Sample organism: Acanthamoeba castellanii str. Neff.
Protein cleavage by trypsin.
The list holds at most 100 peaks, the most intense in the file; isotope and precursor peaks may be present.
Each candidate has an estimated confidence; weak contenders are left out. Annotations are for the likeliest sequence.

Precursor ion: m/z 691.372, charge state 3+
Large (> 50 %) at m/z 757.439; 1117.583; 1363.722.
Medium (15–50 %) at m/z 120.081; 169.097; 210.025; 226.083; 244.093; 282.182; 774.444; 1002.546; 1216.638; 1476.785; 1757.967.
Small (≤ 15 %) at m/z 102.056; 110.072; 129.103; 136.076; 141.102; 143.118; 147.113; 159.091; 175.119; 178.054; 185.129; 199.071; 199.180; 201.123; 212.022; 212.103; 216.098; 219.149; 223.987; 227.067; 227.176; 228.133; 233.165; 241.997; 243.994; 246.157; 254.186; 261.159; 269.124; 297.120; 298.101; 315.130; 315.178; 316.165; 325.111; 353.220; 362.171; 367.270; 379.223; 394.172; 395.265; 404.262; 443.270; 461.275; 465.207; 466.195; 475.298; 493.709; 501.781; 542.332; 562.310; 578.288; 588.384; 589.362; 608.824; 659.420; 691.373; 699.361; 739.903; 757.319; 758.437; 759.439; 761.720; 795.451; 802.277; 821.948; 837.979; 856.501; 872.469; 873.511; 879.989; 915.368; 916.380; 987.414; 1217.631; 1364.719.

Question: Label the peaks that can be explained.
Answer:
175.119  y1 +R
404.262  y3 +TK
475.298  y4 +A
588.384  y5 +I
659.420  y6 +A
774.444  y7 +D
873.511  y8 +V
1002.546  y9 +E
501.781  y9++
1117.583  y10 +D
1216.638  y11 +V
608.824  y11++
1363.722  y12 +F
1476.785  y13 +I
795.451  y14++ +I
1757.967  y16 +PA
244.093  b2 +EN
315.130  b3 +A
821.948  y15-H2O++
226.083  b2-H2O
227.067  b2-NH3
297.120  b3-H2O
298.101  b3-NH3
394.172  b4-H2O
465.207  b5-H2O
466.195  b5-NH3
578.288  b6-H2O
102.056  a1
216.098  a2
691.373  p+++
141.102  int AP-CO
169.097  int AP
185.129  int AI
199.180  int II-CO
227.176  int II
233.165  int IF-CO
261.159  int IF
282.182  int PAI
353.220  int APAI
362.171  int FVD
395.265  int PAII
542.332  int PAIIF
120.081  Imm-F
1217.631  y11 isotope
1364.719  y12 isotope

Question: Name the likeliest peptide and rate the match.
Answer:
  ENAPAIIFVDEVDAIATKR 99%

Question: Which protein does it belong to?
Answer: 26S protease regulatory subunit 6B family protein (ACA1_184160, L8H8H4), residues 251 to 269.

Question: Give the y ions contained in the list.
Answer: y1, y3, y4, y5, y6, y7, y8, y9, y10, y11, y12, y13, y14 and y16.

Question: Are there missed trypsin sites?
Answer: Uncut after K18; total 1.

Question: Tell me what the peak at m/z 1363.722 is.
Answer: m/z 1363.722 corresponds to y12, i.e. the last 12 residues (FVDEVDAIATKR), charge 1+.